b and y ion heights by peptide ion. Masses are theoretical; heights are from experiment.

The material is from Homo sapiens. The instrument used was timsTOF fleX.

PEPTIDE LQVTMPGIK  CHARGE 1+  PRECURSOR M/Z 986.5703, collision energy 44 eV
414.271 58 y4
573.307 24 b5
646.359 100 y6
745.428 20 y7
840.465 66 b8

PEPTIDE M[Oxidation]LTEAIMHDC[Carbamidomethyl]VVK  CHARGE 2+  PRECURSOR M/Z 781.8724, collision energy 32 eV
491.217 32 b4
505.280 99 y4
620.307 78 y5
675.338 10 b6
757.366 77 y6
806.379 62 b7
888.407 45 y7
1001.491 100 y8
1072.528 57 y9

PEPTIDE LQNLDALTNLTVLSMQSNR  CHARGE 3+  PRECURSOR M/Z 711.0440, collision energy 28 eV
242.150 69 b2
376.194 75 y3
418.208 43 y7²⁺
504.252 64 y4
635.293 37 y5
722.325 100 y6
768.425 20 b7
835.409 47 y7
869.473 61 b8
934.477 30 y8
983.516 42 b9
1035.525 27 y9
1262.652 7 y11
1296.716 32 b12

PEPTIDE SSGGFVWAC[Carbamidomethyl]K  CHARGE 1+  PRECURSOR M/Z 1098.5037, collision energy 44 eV
289.114 63 b4
378.181 100 y3
535.251 53 b6
564.260 11 y4
792.367 53 b8
810.397 58 y6
867.418 66 y7
952.398 57 b9

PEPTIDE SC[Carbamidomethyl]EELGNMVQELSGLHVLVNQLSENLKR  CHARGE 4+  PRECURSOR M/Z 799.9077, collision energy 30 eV
248.070 47 b2
377.113 52 b3
506.155 17 b4
551.304 100 y9²⁺
619.239 58 b5
746.416 27 y6
859.500 33 y7
860.497 61 y15²⁺
904.013 41 y16²⁺
921.344 7 b8
960.555 80 y17²⁺
1020.412 50 b9
1025.076 49 y18²⁺
1200.670 36 y10

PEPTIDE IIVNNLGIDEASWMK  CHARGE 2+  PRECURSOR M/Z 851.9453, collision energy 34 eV
326.244 57 b3
440.287 49 b4
464.233 35 y3
551.265 55 y4
554.330 36 b5
622.302 45 y5
667.414 100 b6
724.435 51 b7
751.344 18 y6
837.519 60 b8
866.371 43 y7
952.546 28 b9
1036.477 39 y9
1081.589 15 b10
1149.561 9 y10
1152.626 85 b11
1263.604 16 y11
1377.647 45 y12
1476.715 34 y13

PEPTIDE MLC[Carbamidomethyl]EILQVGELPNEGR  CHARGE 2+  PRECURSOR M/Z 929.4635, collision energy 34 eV
405.162 99 b3
534.205 71 b4
572.279 100 y5
685.363 56 y6
871.427 58 y8
970.495 43 y9
987.500 69 b8
1098.554 76 y10
1173.564 79 b10
1211.638 79 y11

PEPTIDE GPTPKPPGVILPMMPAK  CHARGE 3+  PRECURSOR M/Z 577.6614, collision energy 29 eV
337.672 87 y6²⁺
446.243 79 y4
472.782 54 b10²⁺
481.277 69 b5
529.324 85 b11²⁺
577.284 57 y5
578.330 25 b6
674.336 94 y6
732.404 7 b8
738.427 41 y14²⁺
787.420 54 y7
831.472 100 b9
900.505 45 y8
944.556 37 b10
1057.641 9 b11
1153.647 19 y11

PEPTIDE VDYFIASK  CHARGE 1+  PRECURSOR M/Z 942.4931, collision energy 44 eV
305.182 33 y3
378.166 53 b3
418.266 57 y4
525.234 100 b4
565.334 43 y5
638.318 95 b5
709.356 43 b6
728.398 53 y6